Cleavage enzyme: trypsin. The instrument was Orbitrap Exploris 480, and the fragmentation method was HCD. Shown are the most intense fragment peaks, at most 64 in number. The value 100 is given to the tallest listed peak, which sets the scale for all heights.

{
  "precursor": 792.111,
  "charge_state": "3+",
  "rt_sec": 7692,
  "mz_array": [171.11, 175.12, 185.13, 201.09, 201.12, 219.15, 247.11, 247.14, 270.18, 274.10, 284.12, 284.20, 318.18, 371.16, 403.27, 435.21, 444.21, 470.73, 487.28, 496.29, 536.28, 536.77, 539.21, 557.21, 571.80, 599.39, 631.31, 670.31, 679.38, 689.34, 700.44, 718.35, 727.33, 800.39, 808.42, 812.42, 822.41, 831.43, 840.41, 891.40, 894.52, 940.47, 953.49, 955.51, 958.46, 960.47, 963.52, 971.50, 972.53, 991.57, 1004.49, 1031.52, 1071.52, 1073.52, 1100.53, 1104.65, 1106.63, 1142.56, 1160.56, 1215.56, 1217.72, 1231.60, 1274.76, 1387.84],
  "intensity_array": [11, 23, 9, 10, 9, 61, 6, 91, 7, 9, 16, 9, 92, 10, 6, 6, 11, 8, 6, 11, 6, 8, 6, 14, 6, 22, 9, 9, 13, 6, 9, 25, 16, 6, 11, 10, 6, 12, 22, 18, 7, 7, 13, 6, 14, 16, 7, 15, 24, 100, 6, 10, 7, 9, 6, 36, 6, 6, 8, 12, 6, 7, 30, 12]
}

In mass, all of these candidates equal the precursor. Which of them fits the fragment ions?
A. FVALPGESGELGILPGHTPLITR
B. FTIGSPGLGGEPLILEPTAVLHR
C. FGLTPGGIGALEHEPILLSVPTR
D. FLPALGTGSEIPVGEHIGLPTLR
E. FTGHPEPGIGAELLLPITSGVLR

The peptide is FVALPGESGELGILPGHTPLITR (A). Count of matched b and y ions: 13 for A, 1 for B, 2 for C, 2 for D and 1 for E.

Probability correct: 0.99
Ions assigned: 171.11 int VA; 175.12 y1; 185.13 int AL; 219.15 a2; 247.14 b2; 274.10 int GES; 284.12 int PGE; 284.20 int VAL; 318.18 b3; 371.16 int PGES; 487.28 y9-H2O 2+; 496.29 y9 2+; 599.39 y5; 700.44 y6; 894.52 y8; 963.52 y19-H2O 2+; 972.53 y19 2+; 991.57 y9; 1104.65 y10; 1217.72 y11; 1274.76 y12; 1387.84 y13
Probably co-isolated: HYLQFSDLSADEYEYLLDR (3+, m/z 793.04): 679.38 y5; 689.34 b5; 808.42 y6; 891.40 b7; 1004.49 b8; 1100.53 y8; 1215.56 y9